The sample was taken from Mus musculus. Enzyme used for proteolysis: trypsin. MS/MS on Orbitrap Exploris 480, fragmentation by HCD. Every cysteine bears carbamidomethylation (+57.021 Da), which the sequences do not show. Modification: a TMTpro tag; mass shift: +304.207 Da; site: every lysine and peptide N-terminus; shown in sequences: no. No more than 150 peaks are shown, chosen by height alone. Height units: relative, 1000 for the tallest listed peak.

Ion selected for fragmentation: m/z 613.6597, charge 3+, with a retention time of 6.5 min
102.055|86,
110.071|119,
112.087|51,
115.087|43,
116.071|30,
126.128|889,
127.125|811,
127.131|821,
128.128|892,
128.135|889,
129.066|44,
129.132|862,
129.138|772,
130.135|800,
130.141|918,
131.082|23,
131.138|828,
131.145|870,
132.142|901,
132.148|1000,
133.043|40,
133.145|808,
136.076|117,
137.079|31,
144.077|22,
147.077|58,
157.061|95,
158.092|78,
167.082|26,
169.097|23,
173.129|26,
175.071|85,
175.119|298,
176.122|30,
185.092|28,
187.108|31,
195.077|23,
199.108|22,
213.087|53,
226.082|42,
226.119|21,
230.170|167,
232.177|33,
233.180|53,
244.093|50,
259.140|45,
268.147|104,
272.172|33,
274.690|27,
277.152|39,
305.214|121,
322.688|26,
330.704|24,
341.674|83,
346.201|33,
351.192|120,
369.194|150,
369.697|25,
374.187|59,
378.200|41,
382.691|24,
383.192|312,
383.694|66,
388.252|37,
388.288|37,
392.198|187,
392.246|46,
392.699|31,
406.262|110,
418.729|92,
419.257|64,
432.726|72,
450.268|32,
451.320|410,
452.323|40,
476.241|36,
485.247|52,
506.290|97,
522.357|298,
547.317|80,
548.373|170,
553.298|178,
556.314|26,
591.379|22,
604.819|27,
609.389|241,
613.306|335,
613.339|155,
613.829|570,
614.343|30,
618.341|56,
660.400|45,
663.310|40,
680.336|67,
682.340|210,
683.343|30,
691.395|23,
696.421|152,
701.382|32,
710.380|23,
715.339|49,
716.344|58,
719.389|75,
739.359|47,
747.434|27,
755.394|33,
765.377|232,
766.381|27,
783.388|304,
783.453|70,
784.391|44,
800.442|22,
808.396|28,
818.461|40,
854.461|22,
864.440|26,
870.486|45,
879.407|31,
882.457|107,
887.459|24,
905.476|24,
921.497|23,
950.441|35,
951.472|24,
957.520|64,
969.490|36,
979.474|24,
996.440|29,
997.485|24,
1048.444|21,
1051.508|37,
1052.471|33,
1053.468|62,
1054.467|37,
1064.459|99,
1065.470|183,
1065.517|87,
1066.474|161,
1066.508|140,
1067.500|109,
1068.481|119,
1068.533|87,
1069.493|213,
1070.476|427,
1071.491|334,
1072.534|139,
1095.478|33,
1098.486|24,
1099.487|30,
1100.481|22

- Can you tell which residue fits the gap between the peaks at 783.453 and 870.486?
  Measured gap 87.033 versus residue mass 87.032: a match to serine (S).

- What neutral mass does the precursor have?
  (m/z − 1.00728) × 3 = 1837.957 Da.

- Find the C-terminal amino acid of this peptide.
  Lysine, written K.

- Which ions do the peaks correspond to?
  451.32 [y1], 522.36 [y2], 609.39 [y3], 696.42 [y4], 783.45 [y5], 870.49 [y6], 957.52 [y7], 406.26 [b1], 553.30 [b2], 682.34 [b3], 783.39 [b4], 882.46 [b5], 969.49 [b6], 591.38 [y3-H2O], 618.34 [b3-CH4SO], 719.39 [b4-CH4SO], 765.38 [b4-H2O], 818.46 [b5-CH4SO], 864.44 [b5-H2O], 951.47 [b6-H2O], 755.39 [a4], 854.46 [a5], 102.06 [immonium E], 305.21 [whole tag], 126.13 [tag reporter], 127.13 [tag reporter], 127.13 [tag reporter], 128.13 [tag reporter], 128.14 [tag reporter], 129.13 [tag reporter], 129.14 [tag reporter], 130.14 [tag reporter], 130.14 [tag reporter], 131.14 [tag reporter], 131.15 [tag reporter], 132.14 [tag reporter], 132.15 [tag reporter], 133.15 [tag reporter], 452.32 [y1 M+1], 683.34 [b3 M+1], 766.38 [b4-H2O M+1], 784.39 [b4 M+1]

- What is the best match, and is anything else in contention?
  TM(+15.99)ETVSSSSSAK
Match probability: 0.99

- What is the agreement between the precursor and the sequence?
  The theoretical m/z is 613.6602, which gives an error of -0.9 ppm.

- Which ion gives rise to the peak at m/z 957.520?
  m/z 957.520: y7, the last 7 residues (SSSSSAK), charge 1+.